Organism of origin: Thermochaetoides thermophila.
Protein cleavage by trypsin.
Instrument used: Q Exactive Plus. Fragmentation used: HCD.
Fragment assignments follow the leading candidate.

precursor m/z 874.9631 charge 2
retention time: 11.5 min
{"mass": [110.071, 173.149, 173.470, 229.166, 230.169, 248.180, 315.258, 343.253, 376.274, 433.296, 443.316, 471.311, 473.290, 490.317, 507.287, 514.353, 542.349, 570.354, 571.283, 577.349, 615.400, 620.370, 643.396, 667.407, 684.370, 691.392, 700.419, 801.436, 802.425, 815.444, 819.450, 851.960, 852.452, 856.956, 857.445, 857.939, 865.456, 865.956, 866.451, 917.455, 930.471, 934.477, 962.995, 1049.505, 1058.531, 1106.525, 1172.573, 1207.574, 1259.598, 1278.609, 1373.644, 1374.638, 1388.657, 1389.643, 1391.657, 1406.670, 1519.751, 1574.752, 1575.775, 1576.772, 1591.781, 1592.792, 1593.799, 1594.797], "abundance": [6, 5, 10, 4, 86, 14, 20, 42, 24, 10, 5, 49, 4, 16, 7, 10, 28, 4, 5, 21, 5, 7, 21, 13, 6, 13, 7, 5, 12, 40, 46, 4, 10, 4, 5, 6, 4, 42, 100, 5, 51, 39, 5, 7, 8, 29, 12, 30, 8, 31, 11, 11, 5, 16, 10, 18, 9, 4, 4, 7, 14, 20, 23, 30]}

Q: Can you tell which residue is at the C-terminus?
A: K, that is, lysine.

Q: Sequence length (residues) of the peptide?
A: 12 residues in total.

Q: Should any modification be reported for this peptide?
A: Yes, it is modified: a TMT 6/10/11-plex tag on the N-terminus and a TMT 6/10/11-plex tag on K12.

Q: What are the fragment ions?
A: y1+ +K[TMT6plex] at 376.27 | y2+ +N at 490.32 | y3+ +S at 577.35 | y4+ +N at 691.39 | y5+ +Q at 819.45 | y6+ +D at 934.48 | y7+ +D at 1049.51 | y8+ +G at 1106.53 | y9+ +T at 1207.57 | y10+ +A at 1278.61 | y11+ +Q at 1406.67 | b1+ +[TMT6plex]-L at 343.25 | b2+ +Q at 471.31 | b3+ +A at 542.35 | b4+ +T at 643.40 | b5+ +G at 700.42 | b6+ +D at 815.44 | b7+ +D at 930.47 | b8+ +Q at 1058.53 | b9+ +N at 1172.57 | b10+ +S at 1259.60 | b11+ +N at 1373.64 | y2-NH3+ at 473.29 | y5-H2O+ at 801.44 | y5-NH3+ at 802.43 | y6-NH3+ at 917.46 | y11-H2O+ at 1388.66 | y11-NH3+ at 1389.64 | a1+ at 315.26 | a2+ at 443.32 | a3+ at 514.35 | a4+ at 615.40 | precursor-H2O++ at 865.96 | precursor-NH3++ at 866.45 | whole tag at 230.17 | b11+ 13C at 1374.64

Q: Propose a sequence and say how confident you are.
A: [TMT6plex]-LQATGDDQNSNK[TMT6plex], 0.99

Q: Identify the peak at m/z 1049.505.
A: mz=1049.505; ion=y7+; description=the last 7 residues (DDQNSNK), charge 1+